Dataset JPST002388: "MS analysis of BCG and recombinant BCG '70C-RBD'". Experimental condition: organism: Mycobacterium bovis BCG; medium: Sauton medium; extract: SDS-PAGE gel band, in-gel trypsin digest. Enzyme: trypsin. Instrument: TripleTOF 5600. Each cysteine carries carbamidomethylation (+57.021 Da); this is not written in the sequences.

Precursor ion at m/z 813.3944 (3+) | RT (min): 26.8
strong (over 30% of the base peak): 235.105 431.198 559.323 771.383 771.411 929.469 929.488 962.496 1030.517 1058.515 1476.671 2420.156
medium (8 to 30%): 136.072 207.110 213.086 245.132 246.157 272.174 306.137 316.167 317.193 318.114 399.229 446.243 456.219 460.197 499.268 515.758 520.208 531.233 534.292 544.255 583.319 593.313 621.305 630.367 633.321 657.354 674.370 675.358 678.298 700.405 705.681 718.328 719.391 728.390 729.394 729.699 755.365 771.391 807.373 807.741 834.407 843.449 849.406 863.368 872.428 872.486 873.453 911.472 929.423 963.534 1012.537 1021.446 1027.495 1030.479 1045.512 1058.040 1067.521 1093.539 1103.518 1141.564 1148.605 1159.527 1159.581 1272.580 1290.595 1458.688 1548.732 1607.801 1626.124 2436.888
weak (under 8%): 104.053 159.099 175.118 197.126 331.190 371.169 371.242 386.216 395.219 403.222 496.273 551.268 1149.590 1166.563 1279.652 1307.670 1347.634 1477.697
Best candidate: AYAPFADLIWMETGTPDLEAAR
P(correct): 99%
Modified residues: none | Molecular formula: C111H164N26O34S | Explained intensity: 35% | Cleavages seen: 14 of 21 | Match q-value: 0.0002 | Order taken from the database: A1-Y2, A3-A6, D7-L8, G14-T15, P16-D17
Fragment assignments: 104.05 Imm-M; 159.10 y3(2+); 175.12 y1; 207.11 a2; 235.11 b2; 246.16 y2; 316.17 int(APF); 317.19 y3; 446.24 y4; 515.76 y10(2+); 559.32 y5; 621.31 b6; 718.33 b7-H2O; 771.39 y7; 849.41 b8; 911.47 y9-H2O; 929.47 y9; 962.50 b9; 1030.52 y10; 1058.52 y19-NH3(2+); 1093.54 y20-H2O(2+); 1141.56 y11-H2O; 1159.58 y11; 1272.58 y12-H2O; 1290.60 y12; 1458.69 y13-H2O; 1476.67 y13; 1548.73 b14-H2O